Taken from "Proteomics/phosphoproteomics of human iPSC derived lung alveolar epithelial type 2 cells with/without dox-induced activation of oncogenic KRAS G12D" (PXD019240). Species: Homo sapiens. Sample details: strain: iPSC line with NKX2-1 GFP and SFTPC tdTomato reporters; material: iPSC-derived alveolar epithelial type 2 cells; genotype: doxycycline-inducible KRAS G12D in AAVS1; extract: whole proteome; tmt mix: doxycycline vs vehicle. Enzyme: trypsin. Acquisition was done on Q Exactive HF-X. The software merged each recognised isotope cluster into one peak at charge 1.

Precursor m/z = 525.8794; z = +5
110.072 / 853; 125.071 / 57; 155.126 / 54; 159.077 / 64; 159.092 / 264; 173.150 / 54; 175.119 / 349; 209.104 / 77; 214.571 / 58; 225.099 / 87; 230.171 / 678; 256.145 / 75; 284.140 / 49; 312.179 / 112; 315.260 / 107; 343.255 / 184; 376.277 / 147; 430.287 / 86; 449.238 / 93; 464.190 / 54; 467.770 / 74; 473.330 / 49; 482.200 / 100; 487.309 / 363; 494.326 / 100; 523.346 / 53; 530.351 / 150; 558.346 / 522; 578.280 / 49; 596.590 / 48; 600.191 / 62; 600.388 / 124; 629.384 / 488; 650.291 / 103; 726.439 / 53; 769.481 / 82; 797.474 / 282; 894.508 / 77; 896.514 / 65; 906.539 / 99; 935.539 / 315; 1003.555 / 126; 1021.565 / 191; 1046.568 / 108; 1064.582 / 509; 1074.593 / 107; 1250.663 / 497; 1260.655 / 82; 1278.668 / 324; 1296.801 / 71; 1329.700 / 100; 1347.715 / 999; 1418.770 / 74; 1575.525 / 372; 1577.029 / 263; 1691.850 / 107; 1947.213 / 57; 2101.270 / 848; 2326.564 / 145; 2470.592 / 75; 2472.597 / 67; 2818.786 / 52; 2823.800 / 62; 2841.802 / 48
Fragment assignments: 110.072 Imm-H, 159.077 int SA, 159.092 Imm-W, 175.119 y1, 209.104 int AH, 225.099 int HS, 230.171 intact tag, 256.145 int PW-CO, 284.140 int PW, 312.179 y2, 315.260 a1, 343.255 b1, 430.287 b2, 449.238 y3, 467.770 b8++, 487.309 b3, 530.351 a4, 558.346 b4, 578.280 y4, 629.384 b5, 726.439 b6, 769.481 a7, 797.474 b7, 935.539 y5, 1003.555 b9-H2O, 1021.565 b9, 1046.568 y6-H2O, 1064.582 y6, 1074.593 b10-H2O, 1250.663 y7, 1260.655 b12-H2O, 1278.668 b12, 1329.700 y8-H2O, 1347.715 y8, 1691.850 y12
Sequence: [+229.1629]-LSGAAPAHSAADPWEK[+229.1629]EHHR 99%
Modified residues: a TMT 6/10/11-plex tag on the N-terminus and a TMT 6/10/11-plex tag on K16
Chemical formula: C110[13C]8H179N33[15N]2O33
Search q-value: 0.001
Species: Homo sapiens
Neutral mass: 2624.361 Da
Order not fixed by the main ion series: A10-D12